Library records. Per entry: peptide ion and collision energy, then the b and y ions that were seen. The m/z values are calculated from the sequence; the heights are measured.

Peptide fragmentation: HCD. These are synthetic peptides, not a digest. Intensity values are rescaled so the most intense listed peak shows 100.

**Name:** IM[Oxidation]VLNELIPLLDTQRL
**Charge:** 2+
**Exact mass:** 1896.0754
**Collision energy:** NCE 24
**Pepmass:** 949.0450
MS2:
Masse 261.127 Int. 14 <b2>
Masse 360.195 Int. 24 <b3>
Masse 473.279 Int. 9 <b4>
Masse 517.309 Int. 6 <y4>
Masse 587.322 Int. 3 <b5>
Masse 632.336 Int. 8 <y5>
Masse 716.365 Int. 8 <b6>
Masse 745.420 Int. 3 <y6>
Masse 829.449 Int. 15 <b7>
Masse 942.533 Int. 11 <b8>
Masse 955.557 Int. 100 <y8>
Masse 1068.641 Int. 22 <y9>
Masse 1181.725 Int. 14 <y10>
Masse 1424.811 Int. 12 <y12>
Masse 1636.963 Int. 4 <y14>
//

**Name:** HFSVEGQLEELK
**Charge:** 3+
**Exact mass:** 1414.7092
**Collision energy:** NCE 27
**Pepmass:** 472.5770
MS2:
Masse 147.113 Int. 24 <y1>
Masse 260.197 Int. 33 <y2>
Masse 285.135 Int. 46 <b2>
Masse 300.642 Int. 10 <b5^2>
Masse 372.167 Int. 41 <b3>
Masse 389.239 Int. 26 <y3>
Masse 471.235 Int. 79 <b4>
Masse 518.282 Int. 74 <y4>
Masse 600.278 Int. 63 <b5>
Masse 631.366 Int. 100 <y5>
Masse 657.299 Int. 23 <b6>
Masse 785.358 Int. 25 <b7>
Masse 816.446 Int. 34 <y7>
//

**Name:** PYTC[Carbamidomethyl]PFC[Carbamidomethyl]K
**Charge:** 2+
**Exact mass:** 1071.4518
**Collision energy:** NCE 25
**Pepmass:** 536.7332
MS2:
Masse 147.113 Int. 8 <y1>
Masse 261.123 Int. 38 <b2>
Masse 307.143 Int. 11 <y2>
Masse 356.151 Int. 1 <y5^2>
Masse 362.171 Int. 12 <b3>
Masse 406.675 Int. 1 <y6^2>
Masse 454.212 Int. 2 <y3>
Masse 488.207 Int. 4 <y7^2>
Masse 522.202 Int. 9 <b4>
Masse 551.265 Int. 36 <y4>
Masse 619.254 Int. 1 <b5>
Masse 711.295 Int. 21 <y5>
Masse 766.323 Int. 4 <b6>
Masse 812.343 Int. 100 <y6>
Masse 926.354 Int. 3 <b7>
Masse 975.406 Int. 44 <y7>
//

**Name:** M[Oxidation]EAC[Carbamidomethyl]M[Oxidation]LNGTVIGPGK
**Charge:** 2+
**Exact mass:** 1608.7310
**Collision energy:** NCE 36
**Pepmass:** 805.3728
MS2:
Masse 147.113 Int. 19 <y1>
Masse 204.134 Int. 12 <y2>
Masse 277.085 Int. 34 <b2>
Masse 301.187 Int. 50 <y3>
Masse 348.122 Int. 31 <b3>
Masse 358.208 Int. 100 <y4>
Masse 471.293 Int. 33 <y5>
Masse 508.153 Int. 5 <b4>
Masse 570.361 Int. 11 <y6>
Masse 728.430 Int. 20 <y8>
Masse 842.473 Int. 26 <y9>
Masse 955.557 Int. 16 <y10>
Masse 1262.623 Int. 3 <y12>
//

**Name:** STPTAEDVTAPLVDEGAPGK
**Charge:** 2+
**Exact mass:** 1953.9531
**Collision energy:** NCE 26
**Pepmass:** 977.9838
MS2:
Masse 147.113 Int. 1 <y1>
Masse 189.087 Int. 2 <b2>
Masse 204.134 Int. 1 <y2>
Masse 286.140 Int. 1 <b3>
Masse 301.187 Int. 32 <y3>
Masse 372.224 Int. 2 <y4>
Masse 387.187 Int. 3 <b4>
Masse 429.246 Int. 6 <y5>
Masse 458.225 Int. 3 <b5>
Masse 558.288 Int. 7 <y6>
Masse 587.267 Int. 4 <b6>
Masse 673.315 Int. 13 <y7>
Masse 702.294 Int. 5 <b7>
Masse 772.384 Int. 5 <y8>
Masse 784.894 Int. 1 <y16^2>
Masse 801.362 Int. 7 <b8>
Masse 883.944 Int. 100 <y18^2>
Masse 885.468 Int. 2 <y9>
Masse 902.410 Int. 3 <b9>
Masse 934.468 Int. 2 <y19^2>
Masse 973.447 Int. 6 <b10>
Masse 982.520 Int. 87 <y10>
Masse 1053.557 Int. 36 <y11>
Masse 1154.605 Int. 66 <y12>
Masse 1183.584 Int. 1 <b12>
Masse 1253.674 Int. 16 <y13>
Masse 1282.652 Int. 1 <b13>
Masse 1368.701 Int. 22 <y14>
Masse 1497.743 Int. 18 <y15>
Masse 1568.780 Int. 8 <y16>
Masse 1654.781 Int. 2 <b17>
Masse 1669.828 Int. 3 <y17>
Masse 1766.881 Int. 2 <y18>
//

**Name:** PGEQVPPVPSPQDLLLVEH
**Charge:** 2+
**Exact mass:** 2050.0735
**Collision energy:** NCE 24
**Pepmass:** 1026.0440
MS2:
Masse 156.077 Int. 7 <y1>
Masse 284.124 Int. 6 <b3>
Masse 285.119 Int. 8 <y2>
Masse 384.188 Int. 3 <y3>
Masse 412.183 Int. 14 <b4>
Masse 497.272 Int. 2 <y4>
Masse 511.251 Int. 84 <b5>
Masse 608.304 Int. 3 <b6>
Masse 770.922 Int. 31 <y14^2>
Masse 804.425 Int. 21 <b8>
Masse 1063.578 Int. 2 <y9>
Masse 1247.663 Int. 28 <y11>
Masse 1443.784 Int. 7 <y13>
Masse 1540.837 Int. 100 <y14>
Masse 1766.969 Int. 3 <b17>
Masse 1896.011 Int. 6 <b18>
//

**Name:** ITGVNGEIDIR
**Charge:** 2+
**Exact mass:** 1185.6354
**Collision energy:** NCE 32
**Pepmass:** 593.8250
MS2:
Masse 175.119 Int. 12 <y1>
Masse 215.139 Int. 42 <b2>
Masse 272.160 Int. 14 <b3>
Masse 288.203 Int. 100 <y2>
Masse 351.693 Int. 1 <y6^2>
Masse 371.229 Int. 6 <b4>
Masse 403.230 Int. 11 <y3>
Masse 408.714 Int. 3 <y7^2>
Masse 458.248 Int. 2 <y8^2>
Masse 485.272 Int. 2 <b5>
Masse 486.759 Int. 1 <y9^2>
Masse 516.314 Int. 17 <y4>
Masse 537.283 Int. 8 <y10^2>
Masse 542.293 Int. 1 <b6>
Masse 645.357 Int. 8 <y5>
Masse 671.336 Int. 1 <b7>
Masse 702.378 Int. 36 <y6>
Masse 816.421 Int. 79 <y7>
Masse 899.447 Int. 2 <b9>
Masse 915.489 Int. 9 <y8>
Masse 972.511 Int. 67 <y9>
Masse 1073.559 Int. 22 <y10>
//

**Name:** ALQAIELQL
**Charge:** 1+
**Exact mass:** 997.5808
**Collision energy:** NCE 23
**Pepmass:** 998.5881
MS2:
Masse 185.128 Int. 1 <b2>
Masse 260.160 Int. 3 <y2>
Masse 313.187 Int. 11 <b3>
Masse 373.245 Int. 2 <y3>
Masse 384.224 Int. 39 <b4>
Masse 497.308 Int. 53 <b5>
Masse 502.287 Int. 6 <y4>
Masse 615.371 Int. 8 <y5>
Masse 626.351 Int. 98 <b6>
Masse 686.408 Int. 5 <y6>
Masse 739.435 Int. 100 <b7>
Masse 814.467 Int. 5 <y7>
Masse 867.493 Int. 60 <b8>
//

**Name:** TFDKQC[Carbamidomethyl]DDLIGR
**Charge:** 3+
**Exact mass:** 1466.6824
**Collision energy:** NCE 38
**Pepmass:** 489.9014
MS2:
Masse 173.116 Int. 1 <y3^2>
Masse 175.119 Int. 40 <y1>
Masse 229.658 Int. 1 <y4^2>
Masse 232.140 Int. 80 <y2>
Masse 249.123 Int. 14 <b2>
Masse 345.224 Int. 98 <y3>
Masse 364.150 Int. 4 <b3>
Masse 424.700 Int. 1 <y7^2>
Masse 458.309 Int. 100 <y4>
Masse 488.729 Int. 2 <y8^2>
Masse 492.245 Int. 2 <b4>
Masse 552.777 Int. 19 <y9^2>
Masse 573.336 Int. 74 <y5>
Masse 610.290 Int. 15 <y10^2>
Masse 620.304 Int. 7 <b5>
Masse 683.825 Int. 4 <y11^2>
Masse 688.362 Int. 44 <y6>
Masse 780.334 Int. 1 <b6>
Masse 848.393 Int. 98 <y7>
Masse 895.361 Int. 1 <b7>
Masse 976.452 Int. 55 <y8>
Masse 1010.388 Int. 4 <b8>
Masse 1104.547 Int. 4 <y9>
Masse 1219.574 Int. 1 <y10>
//

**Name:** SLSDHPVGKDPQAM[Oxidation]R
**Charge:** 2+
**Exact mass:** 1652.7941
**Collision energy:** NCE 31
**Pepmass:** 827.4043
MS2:
Masse 175.119 Int. 5 <y1>
Masse 393.191 Int. 3 <y3>
Masse 540.241 Int. 55 <b5>
Masse 557.787 Int. 13 <y10^2>
Masse 618.303 Int. 100 <y5>
Masse 626.317 Int. 40 <y11^2>
Masse 727.346 Int. 15 <y13^2>
Masse 733.330 Int. 4 <y6>
Masse 736.362 Int. 7 <b7>
Masse 793.384 Int. 4 <b8>
Masse 918.446 Int. 5 <y8>
Masse 921.479 Int. 5 <b9>
Masse 1036.506 Int. 82 <b10>
Masse 1114.567 Int. 49 <y10>
//

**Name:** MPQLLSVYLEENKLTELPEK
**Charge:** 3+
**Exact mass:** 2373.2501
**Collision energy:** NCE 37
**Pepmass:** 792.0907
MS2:
Masse 147.113 Int. 25 <y1>
Masse 187.108 Int. 7 <y3^2>
Masse 229.101 Int. 6 <b2>
Masse 276.155 Int. 14 <y2>
Masse 357.159 Int. 31 <b3>
Masse 373.208 Int. 100 <y3>
Masse 470.243 Int. 14 <b4>
Masse 486.292 Int. 21 <y4>
Masse 583.327 Int. 4 <b5>
Masse 615.335 Int. 6 <y5>
Masse 670.359 Int. 3 <b6>
Masse 716.383 Int. 14 <y6>
Masse 769.428 Int. 2 <b7>
Masse 803.422 Int. 3 <y13^2>
Masse 829.467 Int. 18 <y7>
Masse 896.472 Int. 4 <y15^2>
Masse 932.491 Int. 2 <b8>
Masse 1071.604 Int. 8 <y9>
Masse 1073.586 Int. 3 <y18^2>
Masse 1200.647 Int. 6 <y10>
Masse 1329.690 Int. 6 <y11>
Masse 1442.774 Int. 4 <y12>
Masse 1605.837 Int. 3 <y13>
//

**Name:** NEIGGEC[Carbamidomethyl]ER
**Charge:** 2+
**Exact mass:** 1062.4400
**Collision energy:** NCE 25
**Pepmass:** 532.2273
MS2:
Masse 175.119 Int. 3 <y1>
Masse 244.093 Int. 65 <b2>
Masse 304.162 Int. 1 <y2>
Masse 354.142 Int. 2 <y6^2>
Masse 357.177 Int. 32 <b3>
Masse 410.685 Int. 13 <y7^2>
Masse 414.198 Int. 4 <b4>
Masse 464.192 Int. 5 <y3>
Masse 471.220 Int. 1 <b5>
Masse 475.206 Int. 1 <y8^2>
Masse 593.235 Int. 3 <y4>
Masse 600.262 Int. 1 <b6>
Masse 650.256 Int. 13 <y5>
Masse 707.278 Int. 100 <y6>
Masse 820.362 Int. 60 <y7>
Masse 889.336 Int. 1 <b8>
Masse 949.404 Int. 1 <y8>
//

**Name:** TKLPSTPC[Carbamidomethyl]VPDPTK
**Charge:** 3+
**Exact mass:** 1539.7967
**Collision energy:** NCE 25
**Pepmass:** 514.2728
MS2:
Masse 147.113 Int. 4 <y1>
Masse 230.150 Int. 16 <b2>
Masse 279.150 Int. 19 <y5^2>
Masse 314.687 Int. 2 <b6^2>
Masse 328.684 Int. 2 <y6^2>
Masse 343.234 Int. 10 <b3>
Masse 345.213 Int. 37 <y3>
Masse 363.213 Int. 1 <b7^2>
Masse 440.287 Int. 3 <b4>
Masse 443.229 Int. 9 <b8^2>
Masse 457.226 Int. 100 <y8^2>
Masse 460.240 Int. 2 <y4>
Masse 492.763 Int. 6 <b9^2>
Masse 507.750 Int. 4 <y9^2>
Masse 527.319 Int. 5 <b5>
Masse 557.293 Int. 94 <y5>
Masse 599.792 Int. 9 <y11^2>
Masse 628.366 Int. 34 <b6>
Masse 647.329 Int. 1 <b12^2>
Masse 656.361 Int. 26 <y6>
Masse 720.382 Int. 1 <y13^2>
Masse 816.392 Int. 15 <y7>
Masse 885.450 Int. 15 <b8>
Masse 913.445 Int. 28 <y8>
Masse 984.518 Int. 5 <b9>
//

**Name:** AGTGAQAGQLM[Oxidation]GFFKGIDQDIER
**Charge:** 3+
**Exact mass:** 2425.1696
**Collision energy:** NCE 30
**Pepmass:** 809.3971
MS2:
Masse 129.066 Int. 18 <b2>
Masse 175.119 Int. 32 <y1>
Masse 230.114 Int. 11 <b3>
Masse 358.172 Int. 11 <b5>
Masse 417.246 Int. 19 <y3>
Masse 537.283 Int. 10 <y9^2>
Masse 557.268 Int. 14 <b7>
Masse 610.817 Int. 9 <y10^2>
Masse 660.331 Int. 35 <y5>
Masse 712.862 Int. 16 <y12^2>
Masse 775.358 Int. 22 <y6>
Masse 786.380 Int. 24 <y13^2>
Masse 842.922 Int. 33 <y14^2>
Masse 906.951 Int. 17 <y15^2>
Masse 935.462 Int. 93 <y16^2>
Masse 945.464 Int. 40 <y8>
Masse 970.980 Int. 84 <y17^2>
Masse 1035.010 Int. 100 <y18^2>
Masse 1073.559 Int. 23 <y9>
Masse 1424.717 Int. 14 <y12>
//